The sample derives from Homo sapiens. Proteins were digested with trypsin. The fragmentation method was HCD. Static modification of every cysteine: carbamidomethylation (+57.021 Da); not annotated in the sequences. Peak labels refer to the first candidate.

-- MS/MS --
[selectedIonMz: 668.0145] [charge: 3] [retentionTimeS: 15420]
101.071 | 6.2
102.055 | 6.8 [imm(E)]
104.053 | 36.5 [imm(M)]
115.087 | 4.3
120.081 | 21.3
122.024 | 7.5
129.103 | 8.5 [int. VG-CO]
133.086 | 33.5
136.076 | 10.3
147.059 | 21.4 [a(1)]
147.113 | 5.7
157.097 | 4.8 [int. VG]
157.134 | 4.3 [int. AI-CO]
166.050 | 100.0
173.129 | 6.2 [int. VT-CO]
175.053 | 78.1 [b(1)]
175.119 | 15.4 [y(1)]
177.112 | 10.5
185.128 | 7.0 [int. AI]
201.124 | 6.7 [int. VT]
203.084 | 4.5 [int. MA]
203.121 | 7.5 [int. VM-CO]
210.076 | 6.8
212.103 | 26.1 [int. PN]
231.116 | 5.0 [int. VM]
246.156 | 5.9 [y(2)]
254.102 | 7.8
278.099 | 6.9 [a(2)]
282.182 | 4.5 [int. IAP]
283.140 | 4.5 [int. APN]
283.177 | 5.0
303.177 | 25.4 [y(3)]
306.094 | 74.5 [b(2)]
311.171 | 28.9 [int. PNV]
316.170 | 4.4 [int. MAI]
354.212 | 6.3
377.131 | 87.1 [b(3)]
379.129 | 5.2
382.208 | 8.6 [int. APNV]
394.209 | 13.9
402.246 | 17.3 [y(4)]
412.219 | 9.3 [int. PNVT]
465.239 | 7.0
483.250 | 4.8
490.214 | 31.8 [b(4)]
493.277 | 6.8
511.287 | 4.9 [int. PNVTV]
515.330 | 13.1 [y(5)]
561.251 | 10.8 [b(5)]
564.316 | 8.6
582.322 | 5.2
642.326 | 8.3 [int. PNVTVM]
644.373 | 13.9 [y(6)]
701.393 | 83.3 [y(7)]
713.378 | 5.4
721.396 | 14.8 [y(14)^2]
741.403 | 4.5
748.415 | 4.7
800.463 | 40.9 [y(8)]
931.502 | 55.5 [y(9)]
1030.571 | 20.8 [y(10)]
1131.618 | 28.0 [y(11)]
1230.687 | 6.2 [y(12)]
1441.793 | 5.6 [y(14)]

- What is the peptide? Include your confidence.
  [Carbamyl]-MMAIAPNVTVMVGELVGAR
Match confidence: 99%
Close rivals: none

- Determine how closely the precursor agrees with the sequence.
  The m/z should be 668.0143 in theory, so the error is +0.4 ppm.

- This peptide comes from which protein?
  Nucleolar protein 58 (NOP58, Q9Y2X3), residues 279 to 297.